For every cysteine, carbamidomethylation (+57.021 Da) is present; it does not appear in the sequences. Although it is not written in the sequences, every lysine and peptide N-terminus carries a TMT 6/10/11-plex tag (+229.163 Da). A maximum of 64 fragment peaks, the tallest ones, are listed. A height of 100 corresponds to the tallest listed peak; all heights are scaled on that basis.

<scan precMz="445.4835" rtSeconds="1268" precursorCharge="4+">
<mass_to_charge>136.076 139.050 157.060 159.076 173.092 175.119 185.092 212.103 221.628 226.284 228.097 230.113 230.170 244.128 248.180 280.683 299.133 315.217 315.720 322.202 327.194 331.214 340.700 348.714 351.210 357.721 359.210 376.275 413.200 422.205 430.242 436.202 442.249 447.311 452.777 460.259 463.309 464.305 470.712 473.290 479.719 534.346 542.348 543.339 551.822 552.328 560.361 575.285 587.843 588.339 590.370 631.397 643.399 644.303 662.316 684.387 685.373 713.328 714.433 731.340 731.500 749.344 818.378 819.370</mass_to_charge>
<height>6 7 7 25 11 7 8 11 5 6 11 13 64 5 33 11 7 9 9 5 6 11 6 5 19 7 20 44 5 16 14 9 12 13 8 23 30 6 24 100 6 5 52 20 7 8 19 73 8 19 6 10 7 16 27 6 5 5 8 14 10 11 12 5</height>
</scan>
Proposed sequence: ETDSSSASAAT(-18.01)PSK [85%]
Modified residues: dehydration on T11
Formula: C68[13C]8H125N17[15N]2O29
Bond coverage: 10 of 13
Protein match: Ubiquitin carboxyl-terminal hydrolase 14 (USP14, P54578)
Species: Homo sapiens
Measured neutral mass: 1777.905 Da
Order not fixed by the main ion series: S6-A9
Annotated peaks:
- y1, 376.28
- y2, 463.31
- y3, 560.36
- y3++, 280.68
- y4, 643.40
- y4++, 322.20
- y5, 714.43
- y5++, 357.72
- b1, 359.21
- b2, 460.26
- b3, 575.29
- b4, 662.32
- b5, 749.34
- y3-H2O, 542.35
- y3-NH3, 543.34
- y5-H2O++, 348.71
- b2-H2O, 442.25
- b4-H2O, 644.30
- b5-H2O, 731.34
- b6-H2O, 818.38
- a1, 331.21
- int. SA, 159.08
- int. PS, 185.09
- int. ASA-H2O, 212.10
- int. ASA, 230.11
- whole tag, 230.17

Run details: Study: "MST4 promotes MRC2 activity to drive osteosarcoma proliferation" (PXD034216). Source organism: Homo sapiens. Conditions of this sample: strain: SaOS-2; material: osteosarcoma cells; tmt mix: MST4 overexpression and empty vector control, three replicates each. Protein cleavage by trypsin. Instrument used: Orbitrap Fusion. Fragmentation used: HCD.